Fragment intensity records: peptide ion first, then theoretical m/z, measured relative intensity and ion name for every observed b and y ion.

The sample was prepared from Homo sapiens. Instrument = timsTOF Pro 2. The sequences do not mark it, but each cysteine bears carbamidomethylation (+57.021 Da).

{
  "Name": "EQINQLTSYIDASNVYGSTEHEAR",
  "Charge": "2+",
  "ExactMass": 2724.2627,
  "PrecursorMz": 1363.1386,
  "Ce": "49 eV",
  "peak_list": [[375.199, 7499, "y3"], [512.258, 4167, "y4"], [1148.533, 6113, "y10"], [1349.608, 7499, "y12"], [1535.672, 9999, "y14"]]
}

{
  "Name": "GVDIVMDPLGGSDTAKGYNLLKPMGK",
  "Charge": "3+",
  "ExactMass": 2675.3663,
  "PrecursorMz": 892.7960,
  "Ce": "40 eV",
  "peak_list": [[272.124, 4531, "b3"], [385.208, 6772, "b4"], [432.228, 4636, "y4"], [484.277, 3542, "b5"], [532.302, 1615, "y9 2+"], [560.323, 4582, "y5"], [615.317, 521, "b6"], [673.407, 2707, "y6"], [710.903, 2291, "y13 2+"], [730.344, 3801, "b7"], [768.416, 2291, "y14 2+"], [786.491, 625, "y7"], [840.443, 3488, "y16 2+"], [868.954, 2447, "y17 2+"], [900.534, 1875, "y8"], [925.496, 3176, "y18 2+"], [940.481, 573, "b9"], [974.022, 9999, "y19 2+"], [997.502, 3645, "b10"], [1002.491, 2084, "b20 2+"], [1031.536, 3801, "y20 2+"], [1063.597, 573, "y9"], [1097.056, 9272, "y21 2+"], [1120.618, 2084, "y10"], [1146.590, 5414, "y22 2+"], [1203.132, 1302, "y23 2+"], [1248.713, 1146, "y11"], [1260.646, 1250, "y24 2+"], [1265.638, 2761, "b25 2+"], [1420.798, 521, "y13"]]
}

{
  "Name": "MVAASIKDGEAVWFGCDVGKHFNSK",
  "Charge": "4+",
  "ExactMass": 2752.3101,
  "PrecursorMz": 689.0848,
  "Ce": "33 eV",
  "peak_list": [[302.153, 7558, "b3"], [348.188, 1341, "y3"], [458.754, 8778, "y8 2+"], [495.256, 8900, "y4"], [516.267, 3659, "y9 2+"], [596.282, 7924, "y10 2+"], [624.793, 5976, "y11 2+"], [632.315, 1586, "y5"], [698.327, 6342, "y12 2+"], [760.410, 2927, "y6"], [791.367, 7074, "y13 2+"], [816.428, 6098, "b8"], [817.432, 3659, "y7"], [916.500, 4755, "y8"], [969.452, 3293, "y17 2+"], [1002.492, 3415, "b10"], [1026.965, 9999, "y18 2+"], [1031.527, 4267, "y9"], [1073.530, 1341, "b11"], [1091.013, 8290, "y19 2+"], [1147.555, 3049, "y20 2+"], [1172.598, 1463, "b12"], [1191.557, 1463, "y10"], [1248.579, 2561, "y11"], [1395.647, 3779, "y12"]]
}

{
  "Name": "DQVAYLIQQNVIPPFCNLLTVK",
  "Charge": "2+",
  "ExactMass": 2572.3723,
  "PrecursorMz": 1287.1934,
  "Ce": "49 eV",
  "peak_list": [[347.229, 4138, "y3"], [414.198, 9481, "b4"], [460.313, 3794, "y4"], [573.397, 2069, "y5"], [577.262, 5517, "b5"], [690.346, 9652, "b6"], [803.430, 4826, "b7"], [847.471, 3794, "y7"], [931.488, 4482, "b8"], [1059.547, 6894, "b9"], [1091.592, 2069, "y9"], [1173.590, 4655, "b10"], [1188.645, 1897, "y10"], [1272.658, 1723, "b11"], [1301.729, 9999, "y11"], [1385.742, 4311, "b12"], [1400.797, 7929, "y12"], [1514.840, 2241, "y13"], [1642.899, 5517, "y14"]]
}

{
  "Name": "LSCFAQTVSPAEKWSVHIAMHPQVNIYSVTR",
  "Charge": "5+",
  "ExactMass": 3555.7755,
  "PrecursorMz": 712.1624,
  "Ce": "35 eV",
  "peak_list": [[462.267, 8090, "y4"], [579.260, 6855, "b5"], [588.822, 8090, "y10 2+"], [625.330, 9999, "y5"], [657.352, 5844, "y11 2+"], [707.318, 2810, "b6"], [758.390, 5732, "y13 2+"], [808.366, 2922, "b7"], [814.932, 4382, "y14 2+"], [852.457, 3147, "y7"], [883.462, 3371, "y15 2+"], [932.996, 5620, "y16 2+"], [951.526, 1349, "y8"], [976.512, 9213, "y17 2+"], [1069.552, 5058, "y18 2+"], [1079.584, 3708, "y9"], [1133.599, 1124, "y19 2+"], [1176.637, 5395, "y10"], [1198.121, 2585, "y20 2+"], [1282.166, 4382, "y22 2+"], [1313.696, 1124, "y11"], [1515.774, 5732, "y13"]]
}

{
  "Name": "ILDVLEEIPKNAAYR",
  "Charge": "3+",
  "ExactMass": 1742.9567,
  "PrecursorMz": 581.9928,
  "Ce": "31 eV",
  "peak_list": [[410.227, 5200, "y7 2+"], [594.299, 1999, "y5"], [759.402, 4599, "y13 2+"], [815.944, 9198, "y14 2+"], [819.447, 2800, "y7"], [932.531, 9999, "y8"], [1061.574, 2199, "y9"], [1190.616, 4799, "y10"]]
}

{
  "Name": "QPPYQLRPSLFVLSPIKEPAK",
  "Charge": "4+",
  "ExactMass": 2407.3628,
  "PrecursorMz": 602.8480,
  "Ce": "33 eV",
  "peak_list": [[315.203, 5776, "y3"], [391.742, 6113, "y7 2+"], [444.245, 2778, "y4"], [486.235, 3110, "b4"], [572.340, 4887, "y5"], [685.424, 3667, "y6"], [770.438, 1111, "b13 2+"], [782.477, 4887, "y7"], [862.480, 6664, "b15 2+"], [869.509, 9999, "y8"], [982.593, 3000, "y9"], [1043.607, 4777, "y18 2+"], [1081.662, 2556, "y10"]]
}

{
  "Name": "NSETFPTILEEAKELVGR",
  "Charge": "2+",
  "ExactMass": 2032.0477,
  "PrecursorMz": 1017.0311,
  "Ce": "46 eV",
  "peak_list": [[331.125, 5571, "b3"], [432.173, 5712, "b4"], [444.293, 5000, "y4"], [579.241, 3999, "b5"], [901.510, 1857, "y8"], [1030.553, 9999, "y9"], [1143.637, 2142, "y10"], [1454.821, 3142, "y13"]]
}

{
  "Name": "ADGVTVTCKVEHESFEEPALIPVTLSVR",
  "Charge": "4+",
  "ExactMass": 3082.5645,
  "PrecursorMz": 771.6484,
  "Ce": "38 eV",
  "peak_list": [[343.161, 2472, "b4"], [361.219, 973, "y3"], [386.240, 5092, "y7 2+"], [442.782, 449, "y8 2+"], [444.209, 3259, "b5"], [474.303, 374, "y4"], [543.277, 1872, "b6"], [575.351, 2397, "y5"], [674.420, 2322, "y6"], [713.835, 824, "b13 2+"], [757.351, 449, "b14 2+"], [771.472, 9999, "y7"], [884.556, 2810, "y8"], [959.928, 2397, "b17 2+"], [997.640, 1385, "y9"], [1008.454, 1535, "b18 2+"], [1043.973, 412, "b19 2+"], [1100.515, 787, "b20 2+"], [1160.562, 1349, "b11"], [1165.730, 1610, "y11"], [1660.764, 412, "b15"]]
}

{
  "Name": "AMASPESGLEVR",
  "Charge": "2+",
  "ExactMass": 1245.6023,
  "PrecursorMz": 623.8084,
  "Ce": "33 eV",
  "peak_list": [[403.230, 8305, "y3"], [516.314, 9999, "y4"], [573.336, 3537, "y5"], [660.367, 6308, "y6"], [789.410, 3383, "y7"], [886.463, 7690, "y8"], [973.495, 4614, "y9"], [1044.532, 3845, "y10"]]
}

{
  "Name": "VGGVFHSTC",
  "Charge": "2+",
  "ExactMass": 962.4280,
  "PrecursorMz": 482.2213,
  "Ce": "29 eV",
  "peak_list": [[367.128, 7729, "y3"], [504.187, 9999, "y4"], [597.314, 5683, "b6"], [651.255, 2954, "y5"], [684.346, 1363, "b7"], [750.324, 2954, "y6"], [807.345, 5229, "y7"], [864.367, 9999, "y8"]]
}

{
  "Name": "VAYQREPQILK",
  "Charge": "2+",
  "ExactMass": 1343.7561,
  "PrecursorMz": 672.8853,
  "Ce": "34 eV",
  "peak_list": [[462.235, 2363, "b4"], [618.336, 9452, "b5"], [747.378, 7089, "b6"], [844.431, 8363, "b7"], [972.490, 9452, "b8"], [1085.574, 9999, "b9"], [1174.658, 8910, "y9"], [1198.658, 5273, "b10"], [1245.695, 5273, "y10"]]
}

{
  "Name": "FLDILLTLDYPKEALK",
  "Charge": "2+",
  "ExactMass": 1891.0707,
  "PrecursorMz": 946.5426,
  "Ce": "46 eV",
  "peak_list": [[376.187, 9999, "b3"], [460.277, 5219, "y4"], [489.271, 5043, "b4"], [602.355, 6108, "b5"], [685.424, 3715, "y6"], [715.439, 3274, "b6"], [848.488, 2212, "y7"], [963.515, 3186, "y8"], [1076.599, 4069, "y9"], [1177.646, 6196, "y10"], [1207.661, 973, "b10"], [1290.730, 3274, "y11"], [1403.814, 3008, "y12"], [1631.925, 2124, "y14"], [1632.888, 2832, "b14"]]
}